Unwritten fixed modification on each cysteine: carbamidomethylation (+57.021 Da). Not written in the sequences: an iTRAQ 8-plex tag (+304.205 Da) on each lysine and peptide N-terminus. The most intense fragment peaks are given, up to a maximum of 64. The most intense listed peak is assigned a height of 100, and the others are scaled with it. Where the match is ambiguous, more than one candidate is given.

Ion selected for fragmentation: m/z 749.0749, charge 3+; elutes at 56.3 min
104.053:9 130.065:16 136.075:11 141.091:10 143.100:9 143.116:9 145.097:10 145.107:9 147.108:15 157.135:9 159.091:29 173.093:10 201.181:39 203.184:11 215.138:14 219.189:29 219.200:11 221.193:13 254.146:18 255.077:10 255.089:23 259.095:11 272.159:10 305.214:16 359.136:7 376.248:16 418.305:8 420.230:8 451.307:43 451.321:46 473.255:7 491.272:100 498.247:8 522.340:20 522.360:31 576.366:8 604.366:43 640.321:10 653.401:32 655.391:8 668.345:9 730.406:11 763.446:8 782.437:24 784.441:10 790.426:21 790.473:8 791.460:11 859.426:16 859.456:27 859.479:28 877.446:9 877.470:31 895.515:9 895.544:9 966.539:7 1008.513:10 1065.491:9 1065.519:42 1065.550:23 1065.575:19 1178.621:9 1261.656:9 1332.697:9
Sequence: ADIWSMGITAIEMAK (prob. 99%)
Calculated mass: 2244.2108 Da
Cleavages seen: 13 of 14
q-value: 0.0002
Precursor neutral mass: 2244.203 Da
Order not fixed by the main ion series: T9-A10
Peak annotations: y1 at 451.321 | y2 at 522.360 | y3 at 653.401 | y4 at 782.437 | y5 at 895.515 | b1 at 376.248 | b2 at 491.272 | b3 at 604.366 | b4 at 790.426 | b5 at 877.470 | b6 at 1008.513 | b7 at 1065.519 | b8 at 1178.621 | b5-H2O at 859.456 | b9-H2O at 1261.656 | b10-H2O at 1332.697 | a3 at 576.366 | internal TA-CO at 145.097 | internal TA at 173.093 | internal IT at 215.138 | internal GIT at 272.159 | M immonium at 104.053 | W immonium at 159.091 | intact tag at 305.214

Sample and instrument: Sample organism: Arachis hypogaea. Sample details: run type: fraction series; material: shell; extract: high-pH reversed-phase peptide fraction; itraq channels: mixed treatment conditions. Enzymatic digestion was performed using trypsin. Instrument = TripleTOF 5600.